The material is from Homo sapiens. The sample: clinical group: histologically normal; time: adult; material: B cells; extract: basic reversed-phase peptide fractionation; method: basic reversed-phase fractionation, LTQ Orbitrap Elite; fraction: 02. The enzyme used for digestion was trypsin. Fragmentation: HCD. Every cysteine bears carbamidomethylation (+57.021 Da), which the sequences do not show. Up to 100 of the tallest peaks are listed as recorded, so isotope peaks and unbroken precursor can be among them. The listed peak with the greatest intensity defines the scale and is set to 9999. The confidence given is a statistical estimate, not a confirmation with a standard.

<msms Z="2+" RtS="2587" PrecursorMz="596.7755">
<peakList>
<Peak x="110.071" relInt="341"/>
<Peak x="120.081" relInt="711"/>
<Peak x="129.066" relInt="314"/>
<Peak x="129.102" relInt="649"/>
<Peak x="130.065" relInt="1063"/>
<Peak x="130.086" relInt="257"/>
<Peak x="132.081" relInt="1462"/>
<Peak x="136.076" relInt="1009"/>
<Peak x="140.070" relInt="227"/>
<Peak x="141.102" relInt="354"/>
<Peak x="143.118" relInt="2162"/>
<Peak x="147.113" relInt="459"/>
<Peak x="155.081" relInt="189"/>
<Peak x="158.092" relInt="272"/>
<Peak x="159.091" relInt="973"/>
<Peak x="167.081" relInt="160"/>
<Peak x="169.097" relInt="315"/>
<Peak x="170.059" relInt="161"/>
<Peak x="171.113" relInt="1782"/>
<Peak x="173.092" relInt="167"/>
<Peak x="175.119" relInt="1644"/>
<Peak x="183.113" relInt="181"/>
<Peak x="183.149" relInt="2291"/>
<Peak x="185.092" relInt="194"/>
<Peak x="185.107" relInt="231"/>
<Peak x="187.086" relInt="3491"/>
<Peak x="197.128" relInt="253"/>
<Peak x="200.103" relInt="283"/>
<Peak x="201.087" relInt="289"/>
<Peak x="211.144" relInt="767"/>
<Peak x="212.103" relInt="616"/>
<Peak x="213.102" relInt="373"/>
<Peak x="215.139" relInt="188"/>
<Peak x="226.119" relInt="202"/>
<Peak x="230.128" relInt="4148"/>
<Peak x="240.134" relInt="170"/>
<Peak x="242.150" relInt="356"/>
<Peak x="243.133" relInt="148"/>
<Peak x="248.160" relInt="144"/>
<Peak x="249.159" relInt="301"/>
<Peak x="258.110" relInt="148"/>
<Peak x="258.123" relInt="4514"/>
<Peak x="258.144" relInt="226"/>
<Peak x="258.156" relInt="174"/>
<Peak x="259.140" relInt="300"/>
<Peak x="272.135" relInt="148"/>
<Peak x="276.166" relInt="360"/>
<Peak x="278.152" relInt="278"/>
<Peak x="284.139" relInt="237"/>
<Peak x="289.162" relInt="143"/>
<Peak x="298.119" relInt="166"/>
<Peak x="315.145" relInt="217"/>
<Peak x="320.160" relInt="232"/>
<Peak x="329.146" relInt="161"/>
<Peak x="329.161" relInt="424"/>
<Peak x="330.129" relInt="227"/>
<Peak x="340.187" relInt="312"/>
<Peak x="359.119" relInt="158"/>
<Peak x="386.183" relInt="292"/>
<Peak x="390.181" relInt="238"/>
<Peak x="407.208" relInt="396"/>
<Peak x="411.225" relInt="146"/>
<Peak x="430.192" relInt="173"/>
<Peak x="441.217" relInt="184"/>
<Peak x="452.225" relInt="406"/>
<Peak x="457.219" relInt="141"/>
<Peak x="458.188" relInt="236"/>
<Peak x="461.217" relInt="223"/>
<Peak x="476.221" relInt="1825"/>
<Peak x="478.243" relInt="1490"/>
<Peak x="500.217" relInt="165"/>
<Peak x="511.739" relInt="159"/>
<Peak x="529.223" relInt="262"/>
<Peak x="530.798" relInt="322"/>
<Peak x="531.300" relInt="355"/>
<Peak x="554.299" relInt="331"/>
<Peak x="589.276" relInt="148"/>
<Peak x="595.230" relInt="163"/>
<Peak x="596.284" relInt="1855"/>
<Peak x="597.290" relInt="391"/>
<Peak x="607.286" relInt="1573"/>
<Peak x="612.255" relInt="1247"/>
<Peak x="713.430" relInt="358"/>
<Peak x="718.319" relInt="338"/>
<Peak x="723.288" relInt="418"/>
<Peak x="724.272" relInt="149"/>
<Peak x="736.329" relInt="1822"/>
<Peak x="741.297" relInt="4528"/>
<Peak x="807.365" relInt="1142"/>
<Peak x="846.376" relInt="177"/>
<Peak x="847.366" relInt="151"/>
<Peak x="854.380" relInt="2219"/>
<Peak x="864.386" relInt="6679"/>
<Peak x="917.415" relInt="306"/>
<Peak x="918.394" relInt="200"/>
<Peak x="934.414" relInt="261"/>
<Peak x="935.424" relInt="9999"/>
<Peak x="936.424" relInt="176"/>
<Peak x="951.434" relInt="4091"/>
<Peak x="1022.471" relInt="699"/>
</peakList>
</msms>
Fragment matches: 175.119: y1+, 276.166: y2+, 407.208: y3+, 478.243: y4+, 607.286: y5+, 736.329: y6+, 807.365: y7+, 864.386: y8+, 935.424: y9+, 258.123: b2+, 329.161: b3+, 386.183: b4+, 457.219: b5+, 158.092: y1-NH3+, 258.156: y2-H2O+, 259.140: y2-NH3+, 390.181: y3-NH3+, 461.217: y4-NH3+, 589.276: y5-H2O+, 718.319: y6-H2O+, 846.376: y8-H2O+, 847.366: y8-NH3+, 917.415: y9-H2O+, 918.394: y9-NH3+, 230.128: a2+, 129.066: int. AG, 173.092: int. AE-CO, 200.103: int. AGA, 201.087: int. AE, 258.110: int. GAE, 315.145: int. WAG, 329.146: int. AGAE, 330.129: int. AEE, 159.091: imm W, 936.424: y9+ isotope
Ranked matches:
- AWAGAEEAMTR	secure, 99%
PTMs: none
Chemical formula: C50H77N15O17S
Monoisotopic mass: 1191.5343 Da
Bonds covered: 9 of 10
Source protein: TPR and ankyrin repeat-containing protein 1 (TRANK1, O15050)
Protein positions: 2856-2866
Taxon: Homo sapiens
Residues the ladder does not order: A1-W2